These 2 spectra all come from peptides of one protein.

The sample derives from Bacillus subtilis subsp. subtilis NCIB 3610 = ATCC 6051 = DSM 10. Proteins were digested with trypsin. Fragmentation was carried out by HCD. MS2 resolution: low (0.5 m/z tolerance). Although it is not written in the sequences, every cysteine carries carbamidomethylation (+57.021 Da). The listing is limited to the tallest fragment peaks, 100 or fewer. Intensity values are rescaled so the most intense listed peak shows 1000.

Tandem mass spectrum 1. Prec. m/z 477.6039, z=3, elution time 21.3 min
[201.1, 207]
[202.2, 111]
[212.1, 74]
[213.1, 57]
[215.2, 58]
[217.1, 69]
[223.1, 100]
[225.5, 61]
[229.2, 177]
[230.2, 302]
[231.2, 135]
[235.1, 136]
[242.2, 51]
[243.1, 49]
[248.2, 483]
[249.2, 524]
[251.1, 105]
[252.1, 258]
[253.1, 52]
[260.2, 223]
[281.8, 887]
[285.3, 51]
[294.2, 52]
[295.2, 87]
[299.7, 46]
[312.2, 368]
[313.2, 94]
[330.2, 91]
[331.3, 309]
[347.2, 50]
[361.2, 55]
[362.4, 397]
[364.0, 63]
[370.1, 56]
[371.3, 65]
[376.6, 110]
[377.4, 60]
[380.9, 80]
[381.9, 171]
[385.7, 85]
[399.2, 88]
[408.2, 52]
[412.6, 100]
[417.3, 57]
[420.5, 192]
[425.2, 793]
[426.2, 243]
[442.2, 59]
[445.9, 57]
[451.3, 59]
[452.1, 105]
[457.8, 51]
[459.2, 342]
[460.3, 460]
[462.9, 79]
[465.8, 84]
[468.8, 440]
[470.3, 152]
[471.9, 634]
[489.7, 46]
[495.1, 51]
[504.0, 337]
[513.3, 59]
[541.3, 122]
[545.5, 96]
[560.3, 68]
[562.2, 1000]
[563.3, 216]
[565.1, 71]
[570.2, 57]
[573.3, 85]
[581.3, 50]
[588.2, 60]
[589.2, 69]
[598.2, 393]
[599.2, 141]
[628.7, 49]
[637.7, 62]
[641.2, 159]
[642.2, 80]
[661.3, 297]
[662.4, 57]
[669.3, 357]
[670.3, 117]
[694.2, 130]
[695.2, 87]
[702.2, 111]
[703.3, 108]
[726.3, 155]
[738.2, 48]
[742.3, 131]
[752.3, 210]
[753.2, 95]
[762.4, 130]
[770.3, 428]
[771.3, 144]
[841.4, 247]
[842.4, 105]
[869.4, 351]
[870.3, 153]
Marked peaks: 312.2 [y2 +HR], 425.2 [y3 +L], 562.2 [y4 +H], 281.8 [y4++], 661.3 [y5 +V], 331.3 [y5++], 762.4 [y6 +T], 417.3 [y7++ +A], 399.2 [b3 +RLE], 470.3 [b4 +A], 541.3 [b5 +A], 598.2 [b6 +G], 299.7 [b6++], 669.3 [b7 +A], 770.3 [b8 +T], 385.7 [b8++], 869.4 [b9 +V], 504.0 [b10++ +H], 560.3 [b11++ +L], 252.1 [b2-H2O], 752.3 [b8-H2O], 376.6 [b8-H2O++], 242.2 [a2], 371.3 [a3], 471.9 [precursor-H2O+++], 426.2 [y3 M+1], 563.3 [y4 M+1], 599.2 [b6 M+1], 662.4 [y5 M+1], 670.3 [b7 M+1], 753.2 [b8-H2O M+1], 771.3 [b8 M+1], 870.3 [b9 M+1]
Call: RLEAAGATVHLHR 0.99

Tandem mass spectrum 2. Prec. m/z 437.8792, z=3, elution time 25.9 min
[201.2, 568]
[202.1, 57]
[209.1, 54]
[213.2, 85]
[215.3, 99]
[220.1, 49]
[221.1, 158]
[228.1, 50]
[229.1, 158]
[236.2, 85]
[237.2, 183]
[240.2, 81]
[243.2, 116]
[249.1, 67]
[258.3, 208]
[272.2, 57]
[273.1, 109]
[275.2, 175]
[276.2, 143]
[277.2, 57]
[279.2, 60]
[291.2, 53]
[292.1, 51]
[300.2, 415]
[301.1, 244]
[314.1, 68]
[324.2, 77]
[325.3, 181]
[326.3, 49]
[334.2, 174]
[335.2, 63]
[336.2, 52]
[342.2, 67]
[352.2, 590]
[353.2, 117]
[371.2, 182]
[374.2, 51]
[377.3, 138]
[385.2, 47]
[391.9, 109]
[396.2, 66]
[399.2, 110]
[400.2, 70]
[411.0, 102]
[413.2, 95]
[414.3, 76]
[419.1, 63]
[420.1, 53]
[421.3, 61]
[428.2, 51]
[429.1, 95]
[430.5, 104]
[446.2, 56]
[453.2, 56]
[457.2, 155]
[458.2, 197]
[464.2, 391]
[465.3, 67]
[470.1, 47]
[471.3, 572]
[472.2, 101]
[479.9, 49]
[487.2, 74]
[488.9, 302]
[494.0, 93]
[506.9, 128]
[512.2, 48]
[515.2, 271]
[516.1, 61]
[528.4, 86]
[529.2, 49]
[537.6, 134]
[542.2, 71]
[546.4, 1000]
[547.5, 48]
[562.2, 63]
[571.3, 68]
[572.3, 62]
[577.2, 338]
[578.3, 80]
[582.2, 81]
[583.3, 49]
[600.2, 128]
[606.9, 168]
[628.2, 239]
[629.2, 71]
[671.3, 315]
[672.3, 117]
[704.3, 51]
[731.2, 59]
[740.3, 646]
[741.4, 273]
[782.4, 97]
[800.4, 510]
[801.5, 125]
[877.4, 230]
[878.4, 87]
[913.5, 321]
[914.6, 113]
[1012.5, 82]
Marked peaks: 377.3 [y3 +TEK], 464.2 [y4 +S], 577.2 [y5 +I], 740.3 [y6 +Y], 371.2 [y6++], 877.4 [y7 +H], 488.9 [y8++ +V], 546.4 [y9++ +D], 628.2 [y10++ +Y], 221.1 [b2 +GY], 446.2 [y4-H2O], 465.3 [y4 M+1], 578.3 [y5 M+1], 741.4 [y6 M+1], 878.4 [y7 M+1]
Call: GYDVHYISTEK 0.99

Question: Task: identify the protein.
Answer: Uncharacterized UDP-glucosyltransferase YdhE (ydhE, O05496).

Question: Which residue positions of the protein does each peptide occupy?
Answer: GYDVHYISTEK (29-39), RLEAAGATVHLHR (43-55).

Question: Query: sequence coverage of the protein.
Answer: Residue count: 24 covered of 395 total (6%).